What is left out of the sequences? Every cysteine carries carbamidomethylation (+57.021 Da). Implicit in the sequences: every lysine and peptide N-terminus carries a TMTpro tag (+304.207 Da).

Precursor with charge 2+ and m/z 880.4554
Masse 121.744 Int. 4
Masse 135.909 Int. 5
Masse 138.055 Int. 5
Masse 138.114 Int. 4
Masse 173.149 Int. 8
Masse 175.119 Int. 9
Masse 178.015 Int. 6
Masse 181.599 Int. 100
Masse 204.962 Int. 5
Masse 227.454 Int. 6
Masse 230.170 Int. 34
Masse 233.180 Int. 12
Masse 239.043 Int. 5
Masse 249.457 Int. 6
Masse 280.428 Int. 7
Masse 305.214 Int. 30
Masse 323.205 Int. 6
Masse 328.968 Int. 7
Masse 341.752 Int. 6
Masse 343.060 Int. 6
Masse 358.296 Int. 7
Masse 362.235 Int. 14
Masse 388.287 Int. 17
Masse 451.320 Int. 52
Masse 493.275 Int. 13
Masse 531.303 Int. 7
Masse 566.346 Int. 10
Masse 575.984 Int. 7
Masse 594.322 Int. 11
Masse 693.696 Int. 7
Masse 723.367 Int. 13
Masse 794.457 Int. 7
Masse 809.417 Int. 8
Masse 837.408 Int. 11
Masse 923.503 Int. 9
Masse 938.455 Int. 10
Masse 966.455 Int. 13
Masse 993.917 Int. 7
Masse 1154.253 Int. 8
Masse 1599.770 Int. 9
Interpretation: GMTENEVEDK, probability 99%
PTMs: only the fixed ones; Elemental formula: C61[13C]14H124N14[15N]4O27S; Monoisotopic mass: 1758.8955 Da; Intensity explained: 39%; Bonds covered: 8 of 9; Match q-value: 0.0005; Source protein: Cullin-2 (Cul2, Q9D4H8); Protein positions: 405-414; Protein's organism: Mus musculus; Observed mass: 1758.896 Da; Stretches of unproven order: V7-E8
Labelled peaks: {"305.214": "cleaved tag", "362.235": "b1", "451.320": "y1", "493.275": "b2", "566.346": "y2", "594.322": "b3", "723.367": "b4", "794.457": "y4", "809.417": "a5", "837.408": "b5", "923.503": "y5", "938.455": "a6", "966.455": "b6"}

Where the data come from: Species sampled: Mus musculus. Recorded for this sample: material: liver; mixed channels: liver from 8 mouse strains (129S1/SvImJ, A/J, C57BL/6J, CAST/EiJ, NOD/ShiLtJ, NZO/HlLtJ, PWK/PhJ, WSB/EiJ). The proteins underwent trypsin digestion. Instrument used: Orbitrap Eclipse. Fragmentation used: HCD.